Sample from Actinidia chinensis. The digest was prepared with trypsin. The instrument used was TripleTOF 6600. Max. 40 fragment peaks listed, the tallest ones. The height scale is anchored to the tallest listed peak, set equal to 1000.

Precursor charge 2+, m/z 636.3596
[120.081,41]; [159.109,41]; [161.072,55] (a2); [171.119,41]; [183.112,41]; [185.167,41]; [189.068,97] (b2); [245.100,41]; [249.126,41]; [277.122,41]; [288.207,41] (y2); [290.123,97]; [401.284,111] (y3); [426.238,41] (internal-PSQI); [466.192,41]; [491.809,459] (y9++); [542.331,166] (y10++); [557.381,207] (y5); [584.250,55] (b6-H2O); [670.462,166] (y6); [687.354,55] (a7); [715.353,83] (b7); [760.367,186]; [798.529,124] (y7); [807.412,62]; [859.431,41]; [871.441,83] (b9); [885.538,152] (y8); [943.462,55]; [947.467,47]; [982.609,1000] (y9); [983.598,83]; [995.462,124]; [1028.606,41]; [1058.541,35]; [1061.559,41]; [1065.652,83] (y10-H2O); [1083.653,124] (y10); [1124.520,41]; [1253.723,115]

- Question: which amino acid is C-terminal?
  R (arginine).

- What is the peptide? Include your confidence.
  GMTPSQIGVILR
Est. probability: 0.99